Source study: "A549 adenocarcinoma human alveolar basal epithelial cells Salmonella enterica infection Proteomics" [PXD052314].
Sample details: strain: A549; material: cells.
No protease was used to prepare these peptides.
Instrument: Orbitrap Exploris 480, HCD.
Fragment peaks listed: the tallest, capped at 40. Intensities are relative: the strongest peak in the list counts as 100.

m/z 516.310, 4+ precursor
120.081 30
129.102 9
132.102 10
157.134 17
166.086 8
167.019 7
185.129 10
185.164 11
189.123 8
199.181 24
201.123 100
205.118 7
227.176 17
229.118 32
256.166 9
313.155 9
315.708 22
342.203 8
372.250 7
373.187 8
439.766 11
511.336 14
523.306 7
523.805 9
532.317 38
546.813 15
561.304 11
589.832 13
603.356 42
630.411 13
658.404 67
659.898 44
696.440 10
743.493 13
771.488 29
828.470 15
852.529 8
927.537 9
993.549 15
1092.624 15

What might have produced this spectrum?
ALRGLFIIDPNGVIKHLSV
Match probability: 0.99

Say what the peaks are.
120.08 imm. F, 157.13 a2, 185.13 b2, 205.12 y2, 342.20 internal-IID, 511.34 b5, 523.31 y10-18^2, 523.81 y10-17^2, 532.32 y10^2, 589.83 y11^2, 630.41 a6, 658.40 b6, 696.44 y6, 743.49 a7, 771.49 b7, 852.53 y8

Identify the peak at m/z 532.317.
Ion: y10^2. m/z: 532.317. Corresponds to the last 10 residues (PNGVIKHLSV), charge 2+.